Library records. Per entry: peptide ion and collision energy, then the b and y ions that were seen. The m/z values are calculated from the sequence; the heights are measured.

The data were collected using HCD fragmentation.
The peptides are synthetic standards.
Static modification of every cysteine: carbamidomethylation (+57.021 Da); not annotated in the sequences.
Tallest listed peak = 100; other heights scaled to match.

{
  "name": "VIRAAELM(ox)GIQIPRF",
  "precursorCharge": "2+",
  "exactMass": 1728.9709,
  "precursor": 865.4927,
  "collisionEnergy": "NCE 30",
  "peaks": [[213.160, 50, "b2+"], [369.261, 100, "b3+"], [419.240, 100, "y3+"], [640.378, 50, "b6+"]]
}

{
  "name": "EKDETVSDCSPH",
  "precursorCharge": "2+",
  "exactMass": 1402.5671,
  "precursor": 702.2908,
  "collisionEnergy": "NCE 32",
  "peaks": [[156.077, 22, "y1+"], [253.130, 72, "y2+"], [258.145, 6, "b2+"], [340.162, 11, "y3+"], [373.172, 13, "b3+"], [401.163, 5, "y7++"], [500.192, 21, "y4+"], [502.214, 7, "b4+"], [603.262, 3, "b5+"], [615.219, 13, "y5+"], [637.770, 16, "y11++"], [702.251, 100, "y6+"], [801.320, 28, "y7+"], [902.367, 27, "y8+"], [904.389, 3, "b8+"], [1031.410, 15, "y9+"], [1146.437, 38, "y10+"], [1151.452, 4, "b10+"]]
}

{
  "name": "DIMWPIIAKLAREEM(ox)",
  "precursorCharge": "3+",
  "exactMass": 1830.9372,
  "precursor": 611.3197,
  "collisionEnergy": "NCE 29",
  "peaks": [[229.118, 30, "b2+"], [360.159, 9, "b3+"], [538.792, 3, "y9++"], [546.238, 2, "b4+"], [580.240, 2, "y4+"], [595.334, 2, "y10++"], [643.860, 100, "y11++"], [651.277, 3, "y5+"], [704.910, 3, "b12++"], [736.900, 67, "y12++"], [764.361, 4, "y6+"], [802.420, 94, "y13++"], [892.456, 3, "y7+"], [963.493, 4, "y8+"], [1076.577, 2, "y9+"], [1189.661, 1, "y10+"], [1286.714, 2, "y11+"]]
}

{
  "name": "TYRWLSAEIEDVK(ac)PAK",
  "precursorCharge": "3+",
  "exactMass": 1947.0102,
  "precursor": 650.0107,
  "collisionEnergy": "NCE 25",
  "peaks": [[147.113, 9, "y1+"], [218.150, 2, "y2+"], [315.203, 55, "y3+"], [350.205, 1, "y6++"], [404.211, 2, "b6++"], [414.727, 4, "y7++"], [421.219, 4, "b3+"], [439.730, 8, "b7++"], [471.269, 22, "y8++"], [485.308, 27, "y4+"], [504.251, 38, "b8++"], [560.793, 15, "b9++"], [584.377, 20, "y5+"], [607.299, 6, "b4+"], [625.314, 5, "b10++"], [682.828, 10, "b11++"], [699.404, 69, "y6+"], [720.383, 19, "b5+"], [732.362, 2, "b12++"], [807.415, 14, "b6+"], [817.415, 5, "b13++"], [828.446, 100, "y7+"], [842.457, 4, "y14++"], [878.452, 26, "b7+"], [941.530, 32, "y8+"], [1007.495, 94, "b8+"], [1070.573, 10, "y9+"], [1120.579, 19, "b9+"], [1249.621, 4, "b10+"], [1364.648, 4, "b11+"], [1463.717, 4, "b12+"]]
}

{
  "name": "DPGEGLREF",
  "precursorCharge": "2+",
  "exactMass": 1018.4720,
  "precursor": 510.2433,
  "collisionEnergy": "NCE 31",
  "peaks": [[166.086, 6, "y1+"], [213.087, 35, "b2+"], [270.108, 29, "b3+"], [399.151, 20, "b4+"], [427.704, 4, "b8++"], [451.230, 20, "y3+"], [452.730, 90, "y8++"], [456.173, 4, "b5+"], [564.314, 12, "y4+"], [621.336, 100, "y5+"], [750.378, 29, "y6+"], [807.400, 95, "y7+"], [904.452, 2, "y8+"]]
}

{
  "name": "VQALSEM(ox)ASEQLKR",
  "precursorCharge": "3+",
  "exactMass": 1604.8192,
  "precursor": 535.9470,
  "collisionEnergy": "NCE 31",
  "peaks": [[175.119, 14, "y1+"], [228.134, 35, "b2+"], [299.171, 14, "b3+"], [303.214, 4, "y2+"], [416.298, 4, "y3+"], [489.755, 9, "y8++"], [544.357, 6, "y4+"], [554.277, 13, "y9++"], [597.793, 52, "y10++"], [654.335, 30, "y11++"], [673.399, 7, "y5+"], [689.853, 100, "y12++"], [753.883, 8, "y13++"], [760.431, 16, "y6+"], [831.468, 16, "y7+"], [978.504, 7, "y8+"], [1194.578, 8, "y10+"]]
}

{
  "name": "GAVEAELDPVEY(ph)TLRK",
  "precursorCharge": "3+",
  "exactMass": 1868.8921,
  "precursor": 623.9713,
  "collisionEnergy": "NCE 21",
  "peaks": [[129.066, 4, "b2+"], [147.113, 2, "y1+"], [228.134, 19, "b3+"], [357.177, 11, "b4+"], [428.214, 6, "b5+"], [543.273, 11, "y8++"], [557.257, 2, "b6+"], [600.787, 13, "y9++"], [657.329, 21, "y10++"], [670.341, 2, "b7+"], [721.850, 26, "y11++"], [757.369, 100, "y12++"], [821.890, 78, "y13++"], [871.424, 19, "y14++"], [1085.539, 4, "y8+"]]
}

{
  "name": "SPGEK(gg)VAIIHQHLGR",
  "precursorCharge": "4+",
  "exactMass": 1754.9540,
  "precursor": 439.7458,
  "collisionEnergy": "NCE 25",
  "peaks": [[175.119, 2, "y1+"], [185.092, 9, "b2+"], [232.140, 4, "y2+"], [241.645, 1, "y4++"], [242.114, 2, "b3+"], [287.500, 3, "y7+++"], [305.675, 1, "y5++"], [307.151, 5, "b5++"], [325.195, 4, "y8+++"], [345.224, 5, "y3+"], [348.874, 11, "y9+++"], [356.685, 9, "b6++"], [371.156, 4, "b4+"], [374.204, 35, "y6++"], [381.896, 2, "y10+++"], [392.203, 5, "b7++"], [430.746, 52, "y7++"], [448.745, 4, "b8++"], [462.609, 8, "y11+++"], [471.253, 3, "b12+++"], [482.283, 12, "y4+"], [487.288, 56, "y8++"], [505.623, 7, "y12+++"], [522.807, 100, "y9++"], [524.630, 22, "y13+++"], [556.981, 12, "y14+++"], [572.341, 19, "y10++"], [610.342, 19, "y5+"], [613.294, 9, "b5+"], [693.410, 3, "y11++"], [712.362, 6, "b6+"], [747.401, 11, "y6+"], [783.400, 5, "b7+"], [860.485, 3, "y7+"], [896.484, 2, "b8+"]]
}